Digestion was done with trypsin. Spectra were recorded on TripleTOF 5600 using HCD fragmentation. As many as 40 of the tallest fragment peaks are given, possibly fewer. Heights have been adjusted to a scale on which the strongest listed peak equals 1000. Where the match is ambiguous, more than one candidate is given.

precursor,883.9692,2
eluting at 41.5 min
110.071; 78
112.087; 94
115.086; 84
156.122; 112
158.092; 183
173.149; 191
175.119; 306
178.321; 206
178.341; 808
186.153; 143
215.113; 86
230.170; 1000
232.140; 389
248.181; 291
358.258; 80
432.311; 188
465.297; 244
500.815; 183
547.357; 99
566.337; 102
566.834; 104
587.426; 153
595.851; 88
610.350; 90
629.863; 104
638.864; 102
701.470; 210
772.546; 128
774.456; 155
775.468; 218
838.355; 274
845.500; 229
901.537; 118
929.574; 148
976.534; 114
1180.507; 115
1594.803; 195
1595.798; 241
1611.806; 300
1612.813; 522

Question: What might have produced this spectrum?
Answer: [TMT6plex]-K[TMT6plex]NVEAMSGMEGR (confident)

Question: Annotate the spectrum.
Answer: 175.119 -> y1; 232.140 -> y2; 838.355 -> y8; 1180.507 -> y11; 587.426 -> b1; 701.470 -> b2; 929.574 -> b4; 566.337 -> b6++; 158.092 -> y1-NH3; 215.113 -> y2-NH3; 772.546 -> a3; 112.087 -> Imm-R-NH3; 230.170 -> cleaved tag; 566.834 -> b6++ M+1